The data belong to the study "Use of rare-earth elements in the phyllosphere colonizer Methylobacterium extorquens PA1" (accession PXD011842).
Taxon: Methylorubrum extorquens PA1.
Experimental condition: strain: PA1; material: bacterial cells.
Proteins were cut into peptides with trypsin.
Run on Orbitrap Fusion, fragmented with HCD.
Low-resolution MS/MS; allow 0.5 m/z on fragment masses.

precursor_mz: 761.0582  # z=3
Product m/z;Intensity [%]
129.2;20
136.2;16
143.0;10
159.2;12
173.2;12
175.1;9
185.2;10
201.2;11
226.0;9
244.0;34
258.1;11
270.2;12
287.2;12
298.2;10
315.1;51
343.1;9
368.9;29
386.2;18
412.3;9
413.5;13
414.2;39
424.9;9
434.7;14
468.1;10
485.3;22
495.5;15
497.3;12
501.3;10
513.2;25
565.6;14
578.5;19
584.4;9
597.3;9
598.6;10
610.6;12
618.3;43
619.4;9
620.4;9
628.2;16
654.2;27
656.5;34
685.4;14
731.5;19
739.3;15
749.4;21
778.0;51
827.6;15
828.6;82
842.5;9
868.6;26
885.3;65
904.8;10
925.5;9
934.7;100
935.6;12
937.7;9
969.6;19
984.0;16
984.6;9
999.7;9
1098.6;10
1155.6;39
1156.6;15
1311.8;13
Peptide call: AGDAVVLTGWGVGETHLGGLSER, 99%
PTMs: none
Explained intensity: 67%
Bond coverage: 16 of 22
Neutral mass: 2280.153 Da
Peak assignments: 129.2 = b2; 159.2 = imm W; 175.1 = y1; 226.0 = b3-H2O; 244.0 = b3; 287.2 = y2-NH3 or a4; 315.1 = b4; 386.2 = a5 or y11(3+); 414.2 = b5; 434.7 = y8(2+); 485.3 = a6 or y9(2+); 513.2 = b6; 578.5 = y11(2+); 618.3 = y6; 619.4 = y6 iso1; 656.5 = y13(2+); 731.5 = y7; 749.4 = y14(2+); 778.0 = y15(2+); 828.6 = y16(2+); 868.6 = y8; 885.3 = y17(2+); 925.5 = y18-H2O(2+); 934.7 = y18(2+); 969.6 = y9; 984.0 = y19(2+); 1098.6 = y10; 1155.6 = y11; 1156.6 = y11 iso1; 1311.8 = y13